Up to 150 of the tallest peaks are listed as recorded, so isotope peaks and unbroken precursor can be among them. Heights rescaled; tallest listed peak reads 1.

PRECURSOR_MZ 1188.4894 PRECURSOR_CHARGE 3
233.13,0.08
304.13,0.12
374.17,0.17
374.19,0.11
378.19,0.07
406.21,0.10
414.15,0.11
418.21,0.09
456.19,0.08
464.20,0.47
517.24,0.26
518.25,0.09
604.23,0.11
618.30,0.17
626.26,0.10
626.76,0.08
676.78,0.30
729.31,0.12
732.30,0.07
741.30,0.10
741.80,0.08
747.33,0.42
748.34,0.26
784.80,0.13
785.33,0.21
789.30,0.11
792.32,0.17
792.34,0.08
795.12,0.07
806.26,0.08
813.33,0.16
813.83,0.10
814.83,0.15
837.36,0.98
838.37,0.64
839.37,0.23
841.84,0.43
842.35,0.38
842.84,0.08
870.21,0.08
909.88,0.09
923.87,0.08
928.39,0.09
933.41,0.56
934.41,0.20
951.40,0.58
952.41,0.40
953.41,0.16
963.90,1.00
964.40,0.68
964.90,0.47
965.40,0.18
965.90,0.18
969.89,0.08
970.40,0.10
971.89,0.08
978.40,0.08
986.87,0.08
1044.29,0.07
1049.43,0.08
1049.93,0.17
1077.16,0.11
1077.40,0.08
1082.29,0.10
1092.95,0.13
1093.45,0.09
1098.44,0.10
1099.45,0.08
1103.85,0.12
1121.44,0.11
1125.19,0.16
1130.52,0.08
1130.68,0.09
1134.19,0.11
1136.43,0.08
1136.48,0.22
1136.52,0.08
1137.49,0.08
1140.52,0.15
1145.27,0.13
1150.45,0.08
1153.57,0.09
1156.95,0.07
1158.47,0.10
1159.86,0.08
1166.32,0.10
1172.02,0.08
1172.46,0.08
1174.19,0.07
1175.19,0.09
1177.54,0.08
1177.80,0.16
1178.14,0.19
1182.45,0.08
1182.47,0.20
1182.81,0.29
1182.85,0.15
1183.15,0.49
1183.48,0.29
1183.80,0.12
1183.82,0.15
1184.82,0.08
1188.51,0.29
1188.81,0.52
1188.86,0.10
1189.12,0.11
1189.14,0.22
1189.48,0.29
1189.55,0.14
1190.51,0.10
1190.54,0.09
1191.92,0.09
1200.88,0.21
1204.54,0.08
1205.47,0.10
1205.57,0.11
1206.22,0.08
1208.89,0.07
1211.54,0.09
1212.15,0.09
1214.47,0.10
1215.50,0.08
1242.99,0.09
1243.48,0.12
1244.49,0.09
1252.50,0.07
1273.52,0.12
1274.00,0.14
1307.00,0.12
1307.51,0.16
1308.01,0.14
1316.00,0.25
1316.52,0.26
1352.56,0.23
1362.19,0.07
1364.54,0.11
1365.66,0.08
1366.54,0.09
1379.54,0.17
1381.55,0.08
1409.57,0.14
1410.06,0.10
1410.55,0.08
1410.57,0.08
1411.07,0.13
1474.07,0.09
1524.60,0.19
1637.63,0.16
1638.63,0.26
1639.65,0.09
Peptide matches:
* GQPYATEWSDDESGNPFGGSETN[Deamidated]GGANPFEDDSK (highly likely)
PTMs: deamidation on N23
Calculated monoisotopic mass: 3562.4193 Da
Mass error: +7.6 ppm
Order taken from the database: G1-A5, S9-E12, G14-N15, P16-F17, G19-S20, G24-A26, P28-E30, D31-K34
Ion assignments:
mz,ion
374.17,internal-PFE
464.20,y4
517.24,b5
518.25,b5 iso1
604.23,internal-PFEDD
618.30,b6
626.26,y12^2
626.76,y12^2 iso1
676.78,y13^2
729.31,b7-18
732.30,y14-18^2
741.30,y14^2
741.80,y14^2 iso1
747.33,b7
748.34,b7 iso1
813.33,y16^2
813.83,y16^2 iso1
837.36,y7
838.37,y7 iso1
839.37,y7 iso2
841.84,y17^2
842.35,y17^2 iso1
842.84,y17^2 iso2
933.41,b8
934.41,b8 iso1
951.40,y8
952.41,y8 iso1
953.41,y8 iso2
963.90,y19^2
964.40,y19^2 iso1
964.90,y19^2 iso2
965.40,y19^2 iso3
1049.43,y21^2
1049.93,y21^2 iso1
1092.95,y22^2
1093.45,y22^2 iso1
1136.48,y11
1137.49,y11 iso1
1182.47,p-18^3
1182.81,p-18^3 iso1
1183.15,p-18^3 iso2
1183.48,p-18^3 iso3
1307.00,y26-18^2
1307.51,y26-18^2 iso1
1308.01,y26-18^2 iso2
1316.00,y26^2
1352.56,y13
1379.54,b12
1637.63,b15
1638.63,b15 iso1
1639.65,b15 iso2

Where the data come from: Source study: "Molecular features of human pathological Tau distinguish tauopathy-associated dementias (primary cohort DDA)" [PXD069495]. The biological material was derived from Homo sapiens. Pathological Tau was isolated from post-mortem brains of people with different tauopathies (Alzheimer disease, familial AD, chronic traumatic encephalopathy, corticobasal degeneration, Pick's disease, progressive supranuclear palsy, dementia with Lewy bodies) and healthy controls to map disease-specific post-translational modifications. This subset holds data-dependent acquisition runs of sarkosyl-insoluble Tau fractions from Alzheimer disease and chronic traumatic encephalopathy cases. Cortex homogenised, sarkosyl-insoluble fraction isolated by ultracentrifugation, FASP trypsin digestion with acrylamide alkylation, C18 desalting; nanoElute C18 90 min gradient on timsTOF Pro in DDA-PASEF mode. Sample conditions: material: cerebral cortex; clinical group: chronic traumatic encephalopathy; extract: sarkosyl-insoluble fraction. The protease used was trypsin. Acquired on timsTOF Pro.